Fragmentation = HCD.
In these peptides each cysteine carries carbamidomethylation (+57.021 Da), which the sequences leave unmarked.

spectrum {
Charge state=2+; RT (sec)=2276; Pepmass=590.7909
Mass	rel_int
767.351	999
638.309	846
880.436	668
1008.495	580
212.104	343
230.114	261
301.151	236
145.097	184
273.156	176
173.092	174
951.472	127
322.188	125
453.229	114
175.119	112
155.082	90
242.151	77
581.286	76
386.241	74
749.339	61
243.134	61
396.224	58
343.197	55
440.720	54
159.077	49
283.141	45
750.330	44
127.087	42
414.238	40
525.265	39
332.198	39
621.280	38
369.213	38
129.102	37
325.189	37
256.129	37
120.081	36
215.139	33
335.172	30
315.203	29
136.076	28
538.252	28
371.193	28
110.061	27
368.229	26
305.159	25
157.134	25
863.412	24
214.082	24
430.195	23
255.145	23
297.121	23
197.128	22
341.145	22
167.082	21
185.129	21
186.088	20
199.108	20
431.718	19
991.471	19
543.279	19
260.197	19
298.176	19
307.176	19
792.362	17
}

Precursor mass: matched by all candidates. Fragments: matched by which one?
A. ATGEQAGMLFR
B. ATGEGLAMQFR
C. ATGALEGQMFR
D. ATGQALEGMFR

C - ATGALEGQMFR.

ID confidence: very high
Annotated peaks:
y1	175.119
y2	322.188
y3	453.229
y4	581.286
y5	638.309
y6	767.351
y7	880.436
y7^2	440.720
y8	951.472
y9	1008.495
b2	173.092
b3	230.114
b4	301.151
b5	414.238
b6	543.279
y2-NH3	305.159
y5-NH3	621.280
y6-H2O	749.339
y6-NH3	750.330
y7-NH3	863.412
y7-H2O^2	431.718
y9-NH3	991.471
b2-H2O	155.082
b3-H2O	212.104
b4-H2O	283.141
b5-H2O	396.224
b6-H2O	525.265
a2	145.097
a4	273.156
a5	386.241
int AL-CO	157.134
int TG	159.077
int AL	185.129
int GQ	186.088
int LE-CO	215.139
int GAL	242.151
int LE	243.134
int TGAL	343.197
int GALE	371.193
Imm-F	120.081